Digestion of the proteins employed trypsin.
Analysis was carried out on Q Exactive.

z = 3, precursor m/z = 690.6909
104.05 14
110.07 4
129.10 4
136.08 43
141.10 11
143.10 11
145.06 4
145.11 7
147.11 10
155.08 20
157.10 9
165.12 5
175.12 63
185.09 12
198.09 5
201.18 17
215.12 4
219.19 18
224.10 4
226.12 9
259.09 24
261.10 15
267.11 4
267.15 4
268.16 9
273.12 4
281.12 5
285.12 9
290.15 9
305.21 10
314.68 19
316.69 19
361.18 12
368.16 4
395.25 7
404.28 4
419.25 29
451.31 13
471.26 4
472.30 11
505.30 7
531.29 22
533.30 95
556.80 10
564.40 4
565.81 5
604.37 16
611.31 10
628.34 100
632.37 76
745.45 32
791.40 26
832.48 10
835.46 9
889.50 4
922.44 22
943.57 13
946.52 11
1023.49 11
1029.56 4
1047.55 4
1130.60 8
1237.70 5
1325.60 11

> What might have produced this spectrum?
(+304.21)-NNVLSGGTTMYPGIADR
Reliability: almost certain, 99%

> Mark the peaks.
104.05 (imm M); 136.08 (imm Y); 145.06 (internal-SG); 155.08 (internal-PG); 175.12 (y1); 268.16 (internal-PGI); 273.12 (y2-NH3); 290.15 (y2); 305.21 (tag ion); 314.68 (y6++); 361.18 (y3); 419.25 (b1); 505.30 (a2); 531.29 (y5); 533.30 (b2); 604.37 (a3); 611.31 (y6-NH3); 628.34 (y6); 632.37 (b3); 745.45 (b4); 791.40 (y7); 832.48 (b5); 889.50 (b6); 922.44 (y8); 946.52 (b7); 1023.49 (y9); 1029.56 (b8-H2O); 1130.60 (b9-H2O); 1325.60 (y13)

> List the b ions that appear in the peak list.
b1, b2, b3, b4, b5, b6 and b7.

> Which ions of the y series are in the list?
y1, y2, y3, y5, y6, y7, y8, y9 and y13.

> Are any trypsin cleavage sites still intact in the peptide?
None were missed.

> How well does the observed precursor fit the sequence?
The theoretical m/z is 690.6912, which gives an error of -0.5 ppm.